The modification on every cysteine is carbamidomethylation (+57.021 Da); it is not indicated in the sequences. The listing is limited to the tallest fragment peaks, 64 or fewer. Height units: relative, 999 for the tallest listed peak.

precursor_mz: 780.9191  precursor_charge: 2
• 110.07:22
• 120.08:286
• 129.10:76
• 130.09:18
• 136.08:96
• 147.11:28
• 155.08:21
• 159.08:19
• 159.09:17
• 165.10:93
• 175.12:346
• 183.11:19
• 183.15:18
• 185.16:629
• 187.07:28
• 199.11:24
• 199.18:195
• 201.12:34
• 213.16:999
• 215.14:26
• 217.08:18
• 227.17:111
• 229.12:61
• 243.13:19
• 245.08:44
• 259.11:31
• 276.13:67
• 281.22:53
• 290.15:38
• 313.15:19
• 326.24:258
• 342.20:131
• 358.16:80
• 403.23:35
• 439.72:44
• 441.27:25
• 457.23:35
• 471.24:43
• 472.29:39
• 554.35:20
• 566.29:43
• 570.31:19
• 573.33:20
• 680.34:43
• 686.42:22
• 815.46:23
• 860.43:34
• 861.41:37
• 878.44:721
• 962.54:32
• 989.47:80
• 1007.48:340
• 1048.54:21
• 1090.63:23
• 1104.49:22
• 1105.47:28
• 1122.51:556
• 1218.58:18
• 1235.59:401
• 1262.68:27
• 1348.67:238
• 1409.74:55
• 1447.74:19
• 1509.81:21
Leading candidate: IVILDEPTNYLDR
P(correct): 99%
Competing matches: none in contention
Matched intensity: 83% | Bond coverage: 11 of 12 | Peptide ends: one end was not made by the enzyme | Order taken from the database: P7-T8
Ion assignments:
136.08  imm. Y
175.12  y1
185.16  a2
199.11  internal PT
199.18  internal IL-CO
201.12  internal LD-CO
213.16  b2
217.08  internal DE-CO
227.17  internal IL
229.12  internal LD
245.08  internal DE
290.15  y2
313.15  internal PTN
326.24  b3
342.20  internal ILD
358.16  internal LDE
403.23  y3
439.72  y7(2+)
441.27  internal VILD
471.24  internal ILDE
554.35  b5
566.29  y4
680.34  y5
860.43  y7-H2O
861.41  y7-NH3
878.44  y7
989.47  y8-H2O
1007.48  y8
1104.49  y9-H2O
1105.47  y9-NH3
1122.51  y9
1235.59  y10
1348.67  y11
1447.74  y12

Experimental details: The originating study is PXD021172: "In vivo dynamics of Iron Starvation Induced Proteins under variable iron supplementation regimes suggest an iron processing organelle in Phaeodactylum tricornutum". Sampled organism(s): Phaeodactylum tricornutum. The proteins had been digested by trypsin. Measured on Q Exactive Plus.